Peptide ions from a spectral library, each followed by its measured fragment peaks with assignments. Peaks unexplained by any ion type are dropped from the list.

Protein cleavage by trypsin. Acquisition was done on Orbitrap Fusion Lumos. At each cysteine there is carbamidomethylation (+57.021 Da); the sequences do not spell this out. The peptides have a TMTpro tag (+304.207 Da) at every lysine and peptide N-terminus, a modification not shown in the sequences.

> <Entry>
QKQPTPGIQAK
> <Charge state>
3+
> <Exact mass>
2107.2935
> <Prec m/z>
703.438
| Mass | INTENSITY | annotation |
| --- | --- | --- |
| 268.16 | 5 | internal PGI |
| 305.21 | 19 | tag ion |
| 396.22 | 8 | internal PGIQ |
| 433.27 | 19 | b_1 |
| 451.32 | 42 | y_1 |
| 459.29 | 22 | y_6²⁺ |
| 497.32 | 88 | b_3²⁺ |
| 522.36 | 52 | y_2 |
| 545.85 | 9 | b_4²⁺ |
| 587.37 | 9 | b_5-H2O²⁺ |
| 596.37 | 78 | b_5²⁺ |
| 613.36 | 5 | y_9-H2O²⁺ |
| 632.40 | 6 | y_3-H2O |
| 633.39 | 17 | y_3-NH3 |
| 650.42 | 41 | y_3 |
| 673.41 | 22 | b_7²⁺ |
| 697.44 | 6 | precursor-H2O³⁺ |
| 697.77 | 15 | precursor-NH3³⁺ |
| 729.95 | 15 | b_8²⁺ |
| 730.45 | 15 | b_8²⁺+i |
| 793.98 | 9 | b_9²⁺ |
| 820.52 | 14 | y_5 |
| 830.00 | 7 | y_10-NH3²⁺ |
| 865.58 | 11 | b_2 |
| 917.57 | 100 | y_6 |
| 993.63 | 31 | b_3 |
| 1018.62 | 7 | y_7 |
| 1115.67 | 32 | y_8 |
| 1163.74 | 5 | a_5 |
| 1191.73 | 15 | b_5 |
| 1226.71 | 7 | y_9-NH3 |
P(correct): 99%

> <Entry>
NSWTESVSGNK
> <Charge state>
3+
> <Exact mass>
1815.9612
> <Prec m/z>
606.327
| Mass | INTENSITY | annotation |
| --- | --- | --- |
| 305.21 | 41 | tag ion |
| 419.26 | 13 | b_1 |
| 451.32 | 87 | y_1 |
| 506.29 | 47 | b_2 |
| 565.36 | 22 | y_2 |
| 622.38 | 58 | y_3 |
| 692.37 | 72 | b_3 |
| 709.41 | 100 | y_4 |
| 775.41 | 25 | b_4-H2O |
| 793.42 | 23 | b_4 |
| 922.46 | 27 | b_5 |
| 991.47 | 46 | b_6-H2O |
| 1009.49 | 18 | b_6 |
P(correct): 99%

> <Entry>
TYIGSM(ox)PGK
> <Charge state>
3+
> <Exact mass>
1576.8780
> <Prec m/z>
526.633
| Mass | INTENSITY | annotation |
| --- | --- | --- |
| 303.20 | 28 | y_3²⁺ |
| 305.21 | 49 | tag ion |
| 406.26 | 17 | b_1 |
| 451.32 | 76 | y_1 |
| 508.34 | 49 | y_2 |
| 569.32 | 72 | b_2 |
| 605.39 | 100 | y_3 |
| 682.41 | 22 | b_3 |
| 739.43 | 30 | b_4 |
| 808.45 | 32 | b_5-H2O |
| 826.46 | 21 | b_5 |
P(correct): 99%

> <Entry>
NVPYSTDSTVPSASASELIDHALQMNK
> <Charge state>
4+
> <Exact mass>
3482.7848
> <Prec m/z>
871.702
| Mass | INTENSITY | annotation |
| --- | --- | --- |
| 286.10 | 11 | internal STD-H2O |
| 304.11 | 8 | internal STD |
| 305.21 | 7 | tag ion |
| 419.26 | 12 | b_1 |
| 451.32 | 15 | y_1 |
| 490.33 | 13 | a_2 |
| 518.33 | 100 | b_2 |
| 564.23 | 15 | internal PYSTD |
| 565.36 | 22 | y_2 |
| 696.40 | 13 | y_3 |
| 778.44 | 47 | b_4 |
| 824.46 | 13 | y_4 |
| 847.45 | 6 | b_5-H2O |
| 851.95 | 6 | y_12²⁺ |
| 852.46 | 9 | y_12²⁺+i |
| 865.47 | 18 | b_5 |
| 930.98 | 5 | y_14²⁺ |
| 937.55 | 16 | y_5 |
| 966.52 | 10 | b_6 |
| 1008.58 | 8 | y_6 |
| 1050.05 | 16 | y_17-NH3²⁺ |
| 1058.55 | 41 | y_17²⁺ |
| 1059.05 | 95 | y_17²⁺+i |
| 1081.54 | 11 | b_7 |
| 1145.64 | 11 | y_7 |
| 1251.61 | 12 | b_9-H2O |
| 1252.62 | 12 | b_9-H2O+i |
| 1260.67 | 9 | y_8 |
| 1269.62 | 7 | b_9 |
P(correct): 99%

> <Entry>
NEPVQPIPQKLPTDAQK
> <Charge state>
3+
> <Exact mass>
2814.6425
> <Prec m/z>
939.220
| Mass | INTENSITY | annotation |
| --- | --- | --- |
| 419.26 | 19 | b_1 |
| 451.32 | 18 | y_1 |
| 520.30 | 11 | a_2 |
| 548.30 | 80 | b_2 |
| 650.41 | 34 | y_3 |
| 658.42 | 14 | internal PQK |
| 716.43 | 14 | a_4 |
| 744.42 | 51 | b_4 |
| 771.50 | 16 | internal IPQK |
| 844.48 | 15 | a_5 |
| 867.52 | 66 | y_10²⁺ |
| 870.52 | 22 | b_10²⁺ |
| 871.02 | 31 | b_10²⁺+i |
| 872.48 | 100 | b_5 |
| 927.06 | 21 | b_11²⁺ |
| 963.54 | 75 | y_6 |
| 972.59 | 16 | y_12²⁺ |
| 1076.62 | 17 | y_7 |
| 1082.62 | 49 | b_7 |
| 1083.61 | 26 | b_14²⁺ |
| 1734.06 | 17 | y_10 |
P(correct): 99%

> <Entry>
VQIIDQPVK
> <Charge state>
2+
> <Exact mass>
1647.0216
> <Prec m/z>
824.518
| Mass | INTENSITY | annotation |
| --- | --- | --- |
| 305.21 | 19 | tag ion |
| 376.29 | 21 | a_1 |
| 404.28 | 55 | b_1 |
| 451.32 | 56 | y_1 |
| 470.26 | 3 | internal QIID |
| 504.35 | 4 | a_2 |
| 532.34 | 55 | b_2 |
| 550.39 | 8 | y_2 |
| 617.43 | 13 | a_3 |
| 645.42 | 52 | b_3 |
| 647.44 | 100 | y_3 |
| 757.49 | 16 | y_4-H2O |
| 775.50 | 27 | y_4 |
| 873.53 | 70 | b_5 |
| 890.53 | 29 | y_5 |
| 973.60 | 8 | a_6 |
| 1001.59 | 49 | b_6 |
| 1003.61 | 20 | y_6 |
| 1098.65 | 3 | b_7 |
| 1116.69 | 10 | y_7 |
| 1197.72 | 14 | b_8 |
| 1226.74 | 2 | y_8-H2O |
| 1227.73 | 5 | y_8-NH3 |
| 1244.75 | 11 | y_8 |
P(correct): 99%